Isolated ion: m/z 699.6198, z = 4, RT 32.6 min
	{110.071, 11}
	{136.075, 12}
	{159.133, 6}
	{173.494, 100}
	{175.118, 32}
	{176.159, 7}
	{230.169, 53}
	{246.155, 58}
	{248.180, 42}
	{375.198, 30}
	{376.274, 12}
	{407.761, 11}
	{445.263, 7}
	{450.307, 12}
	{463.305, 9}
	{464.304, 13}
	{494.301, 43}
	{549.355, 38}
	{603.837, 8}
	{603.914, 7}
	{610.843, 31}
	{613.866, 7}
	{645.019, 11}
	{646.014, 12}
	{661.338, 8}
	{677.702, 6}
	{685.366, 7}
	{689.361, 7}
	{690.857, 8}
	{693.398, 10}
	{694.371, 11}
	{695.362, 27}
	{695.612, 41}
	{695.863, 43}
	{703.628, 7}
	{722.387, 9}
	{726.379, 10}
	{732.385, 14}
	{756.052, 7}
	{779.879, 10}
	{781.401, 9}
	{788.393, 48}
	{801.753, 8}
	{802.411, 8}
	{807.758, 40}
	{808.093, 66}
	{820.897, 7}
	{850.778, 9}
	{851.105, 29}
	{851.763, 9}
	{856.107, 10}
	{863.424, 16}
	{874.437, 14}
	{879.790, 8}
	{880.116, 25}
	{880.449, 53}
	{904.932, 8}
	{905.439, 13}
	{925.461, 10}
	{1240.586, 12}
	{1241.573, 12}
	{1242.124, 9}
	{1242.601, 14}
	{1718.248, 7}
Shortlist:
1. [+229.1629]-K[+229.1629]REDC[+57.0215]SPEDK[+229.1629]PYIDEAR (0.90)
PTMs: a TMT 6/10/11-plex tag on the N-terminus, a TMT 6/10/11-plex tag on K1, carbamidomethylation on C5 and a TMT 6/10/11-plex tag on K10
Calculated monoisotopic mass: 2794.4528 Da
Intensity explained: 48%
Bonds covered: 7 of 16
Observed mass: 2794.450 Da
Order taken from the database: K1-D4, C5-S6, P7-D9, P11-D14
Assigned peaks:
175.118  y1 +R
246.155  y2 +A
375.198  y3 +E
863.424  y7
610.843  y8²⁺ +K[+229.1629]
781.401  y11²⁺ +PED
904.932  y13²⁺ +C[+57.0215]S
494.301  b4²⁺
788.393  b9²⁺
645.019  b10³⁺ +K[+229.1629]
807.758  b14³⁺
850.778  b15³⁺ +E
779.879  b9-NH3²⁺
695.362  precursor-NH3⁴⁺
136.075  immonium Y
230.169  intact tag
695.612  precursor-NH3⁴⁺ M+1
695.863  precursor-NH3⁴⁺ M+2
808.093  b14³⁺ M+1
905.439  y13²⁺ M+1

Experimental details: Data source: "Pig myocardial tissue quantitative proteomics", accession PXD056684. This one is from Sus scrofa domesticus. The sample: strain: Large White; material: myocardial tissue. The digestion used trypsin. The instrument in this experiment was Orbitrap Fusion; ions were fragmented by HCD.